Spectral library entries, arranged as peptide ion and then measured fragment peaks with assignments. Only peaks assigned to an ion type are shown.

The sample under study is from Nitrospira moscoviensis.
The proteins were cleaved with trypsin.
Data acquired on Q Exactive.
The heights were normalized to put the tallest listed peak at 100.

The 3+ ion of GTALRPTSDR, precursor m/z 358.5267
458.252 Th, 100 y8++
175.118 Th, 92 y1+
131.081 Th, 65 a2+
86.097 Th, 55 immonium L/I
422.734 Th, 48 y7++
575.276 Th, 32 y5+
159.076 Th, 29 b2+
157.133 Th, 27 int(AL-CO)
141.065 Th, 15 b2-H2O+
112.087 Th, 15 immonium R-NH3
185.128 Th, 12 int(AL)
366.192 Th, 11 y6++
158.092 Th, 10 y1-NH3+
341.228 Th, 9 int(ALR)
288.141 Th, 7 y5++
352.523 Th, 7 parent-H2O+++
478.223 Th, 6 y4+
212.102 Th, 5 b3-H2O+
270.192 Th, 4 int(LR)
557.261 Th, 4 y5-H2O+
714.348 Th, 4 y6-NH3+
377.176 Th, 4 y3+
Estimated probability: 0.99

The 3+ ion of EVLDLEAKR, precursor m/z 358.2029
86.097 Th, 100 immonium L/I
84.081 Th, 40 immonium K-NH3
102.055 Th, 30 a1+
201.122 Th, 20 a2+
175.118 Th, 16 y1+
84.044 Th, 9 immonium E-H2O
503.290 Th, 7 y4+
374.249 Th, 6 y3+
616.371 Th, 6 y5+
308.690 Th, 5 y5++
366.202 Th, 4 y6++
731.397 Th, 4 y6+
158.091 Th, 4 y1-NH3+
112.087 Th, 3 immonium R-NH3
229.117 Th, 3 b2+
Estimated probability: 0.99

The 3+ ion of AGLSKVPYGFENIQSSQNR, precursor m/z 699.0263
719.343 Th, 100 y6+
591.287 Th, 84 y5+
175.120 Th, 55 y1+
556.348 Th, 47 b6+
504.254 Th, 23 y4+
832.428 Th, 21 y7+
946.475 Th, 20 y8+
329.184 Th, 17 b4+
242.151 Th, 17 b3+
1020.556 Th, 14 b10+
158.093 Th, 14 y1-NH3+
289.163 Th, 13 y2+
457.281 Th, 12 b5+
708.299 Th, 11 int(PYGFEN)
701.337 Th, 11 y6-H2O+
311.173 Th, 11 b4-H2O+
Estimated probability: 0.99